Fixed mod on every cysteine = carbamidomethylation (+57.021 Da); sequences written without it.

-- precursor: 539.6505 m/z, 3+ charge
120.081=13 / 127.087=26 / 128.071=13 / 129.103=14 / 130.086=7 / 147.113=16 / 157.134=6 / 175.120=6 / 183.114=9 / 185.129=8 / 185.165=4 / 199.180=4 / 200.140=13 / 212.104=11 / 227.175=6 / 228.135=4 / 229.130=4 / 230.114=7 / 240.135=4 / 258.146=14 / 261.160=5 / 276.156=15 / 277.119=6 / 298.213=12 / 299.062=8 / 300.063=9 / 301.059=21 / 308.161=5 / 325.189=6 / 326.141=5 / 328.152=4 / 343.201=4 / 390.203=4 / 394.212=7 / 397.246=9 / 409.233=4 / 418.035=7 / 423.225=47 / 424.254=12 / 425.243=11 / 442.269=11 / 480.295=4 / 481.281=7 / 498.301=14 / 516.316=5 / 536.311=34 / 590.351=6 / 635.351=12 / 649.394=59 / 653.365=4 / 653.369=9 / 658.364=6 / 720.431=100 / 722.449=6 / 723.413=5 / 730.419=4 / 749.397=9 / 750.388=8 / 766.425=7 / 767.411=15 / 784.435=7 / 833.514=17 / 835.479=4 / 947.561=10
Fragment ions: y1 +R (175.120); y5 (649.394); y5++ (325.189); y6 +A (720.431); y7 +L (833.514); y8 +N (947.561); b3 +VVV (298.213); b7 (784.435); b7-H2O (766.425); b7-NH3 (767.411)
Candidate: VVVVLCNLAKAKM(ox)R
How sure: fairly confident, 90%
Mods: oxidation on M13 | Monoisotopic mass: 1615.9266 Da | Share of listed intensity explained: 32% | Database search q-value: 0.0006 | Observed mass: 1615.930 Da | Order taken from the database: V4-C6, K10-M13

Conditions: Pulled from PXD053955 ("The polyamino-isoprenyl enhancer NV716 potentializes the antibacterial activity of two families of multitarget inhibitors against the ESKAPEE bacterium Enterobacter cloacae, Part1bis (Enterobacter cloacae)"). Sample organism: Enterobacter cloacae. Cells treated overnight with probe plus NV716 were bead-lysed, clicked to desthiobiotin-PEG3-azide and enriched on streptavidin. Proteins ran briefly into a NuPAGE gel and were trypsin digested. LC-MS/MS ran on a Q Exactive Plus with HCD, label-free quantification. Experimental condition: strain: ATCC 23355; material: cell lysate; extract: streptavidin enrichment of click-labelled proteins. Digestion: trypsin. Acquired on Q Exactive Plus. The peak lists were processed by MaxQuant, which moves fragments of known charge to their 1+ m/z.